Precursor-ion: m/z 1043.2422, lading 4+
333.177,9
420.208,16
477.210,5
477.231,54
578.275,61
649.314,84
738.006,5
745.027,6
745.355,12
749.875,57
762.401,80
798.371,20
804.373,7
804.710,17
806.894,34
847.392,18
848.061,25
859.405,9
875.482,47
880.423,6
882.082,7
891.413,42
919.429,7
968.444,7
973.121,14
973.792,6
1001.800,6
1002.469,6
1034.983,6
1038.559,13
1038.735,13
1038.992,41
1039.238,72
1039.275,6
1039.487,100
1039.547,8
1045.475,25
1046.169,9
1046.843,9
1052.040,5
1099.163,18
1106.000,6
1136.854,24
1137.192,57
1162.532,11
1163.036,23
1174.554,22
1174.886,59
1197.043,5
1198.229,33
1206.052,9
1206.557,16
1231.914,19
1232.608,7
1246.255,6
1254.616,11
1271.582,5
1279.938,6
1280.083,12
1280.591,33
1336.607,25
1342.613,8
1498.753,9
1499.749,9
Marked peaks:
y3 333.177
y4 420.208
y5 477.231
y6 578.275
y7 649.314
y14++ 749.875
y8 762.401
y15-NH3++ 798.371
b22+++ 804.373
b22+++ 13C 804.710
y15++ 806.894
b8-H2O 847.392
y9 875.482
y16++ 880.423
b24+++ 891.413
b17++ 919.429
b27+++ 1001.800
b9 1002.469
y10 1038.559
precursor-H2O++++ 1038.735
precursor-NH3++++ 1038.992
precursor-NH3++++ 13C 1039.238
precursor-NH3++++ 13C2 1039.487
b29+++ 1099.163
b20++ 1106.000
b30+++ 1136.854
b30+++ 13C 1137.192
b21++ 1162.532
b21++ 13C 1163.036
b31+++ 1174.554
b31+++ 13C 1174.886
b22-H2O++ 1197.043
b32+++ 1198.229
b22++ 1206.052
b22++ 13C 1206.557
b33+++ 1231.914
y12 1254.616
b35+++ 1279.938
b24++ 1336.607
y14 1498.753
y14 13C 1499.749
Best candidate: SSNYTKPSHVVDAHNAEVNC(cam)LSFNPFSEYILATGSADK
Confidence: good
Modified residues: carbamidomethylation on C20
Elemental formula: C182H273N49O62S
Calculated mass: 4168.9436 Da
Precursor error: -0.9 ppm
Cleavages seen: 17 of 37
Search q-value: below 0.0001
Measured neutral mass: 4168.940 Da

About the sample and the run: The sample comes from Adineta vaga. Recorded for this sample: material: whole animal soluble protein extract. Digestion was done with trypsin. Instrument for these spectra: timsTOF Pro.